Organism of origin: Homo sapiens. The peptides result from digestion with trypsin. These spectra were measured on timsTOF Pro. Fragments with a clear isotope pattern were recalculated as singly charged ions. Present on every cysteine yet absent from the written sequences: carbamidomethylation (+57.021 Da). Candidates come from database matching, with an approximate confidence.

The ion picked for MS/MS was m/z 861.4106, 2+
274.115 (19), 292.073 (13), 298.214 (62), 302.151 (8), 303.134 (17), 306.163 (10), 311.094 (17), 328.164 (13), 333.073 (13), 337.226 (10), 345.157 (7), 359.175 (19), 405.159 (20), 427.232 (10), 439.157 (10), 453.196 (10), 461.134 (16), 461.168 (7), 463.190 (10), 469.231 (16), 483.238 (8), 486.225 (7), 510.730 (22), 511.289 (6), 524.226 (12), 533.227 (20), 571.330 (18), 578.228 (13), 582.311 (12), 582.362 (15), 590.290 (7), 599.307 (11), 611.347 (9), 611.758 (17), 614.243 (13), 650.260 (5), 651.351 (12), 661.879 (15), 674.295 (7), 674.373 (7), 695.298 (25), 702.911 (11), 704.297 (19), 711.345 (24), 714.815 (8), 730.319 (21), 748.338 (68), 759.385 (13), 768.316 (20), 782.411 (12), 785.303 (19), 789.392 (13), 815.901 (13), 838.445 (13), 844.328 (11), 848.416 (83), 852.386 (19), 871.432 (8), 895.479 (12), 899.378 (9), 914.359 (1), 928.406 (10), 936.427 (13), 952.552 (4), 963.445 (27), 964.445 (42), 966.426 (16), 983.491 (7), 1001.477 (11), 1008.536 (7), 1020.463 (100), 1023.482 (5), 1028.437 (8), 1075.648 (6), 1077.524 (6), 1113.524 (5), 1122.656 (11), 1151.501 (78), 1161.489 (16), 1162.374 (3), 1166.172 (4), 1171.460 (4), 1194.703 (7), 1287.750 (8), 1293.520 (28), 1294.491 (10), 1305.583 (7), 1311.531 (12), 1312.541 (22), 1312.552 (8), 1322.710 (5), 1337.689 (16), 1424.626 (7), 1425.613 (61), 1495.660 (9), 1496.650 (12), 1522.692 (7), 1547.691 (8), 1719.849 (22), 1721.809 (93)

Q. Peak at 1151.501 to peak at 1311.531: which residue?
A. Observed difference: 160.030. Matching residue: cysteine (C) with carbamidomethylation. Residue mass: 160.031.

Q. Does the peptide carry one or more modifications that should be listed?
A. Reportable modification: yes; deamidation on N8.

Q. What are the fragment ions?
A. 306.163: y2 +MR, 469.231: y3 +Y, 582.311: y4 +L, 711.345: y5 +E, 848.416: y6 +H, 963.445: y7 +N(deam), 1020.463: y8 +G, 510.730: y8²⁺, 1151.501: y9 +M, 1311.531: y10 +C, 1424.626: y11 +L, 1495.660: y12 +A, 748.338: y12²⁺, 298.214: b3 +ILA, 571.330: b5 +LC, 759.385: b7 +MG, 1547.691: b13, 1293.520: y10-H2O, 1294.491: y10-NH3, 704.297: y11-NH3²⁺, 439.157: GN(deam)HE internal, 1496.650: y12 iso1

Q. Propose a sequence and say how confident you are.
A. {"ILALCMGN(deam)HELYMR": "99%"}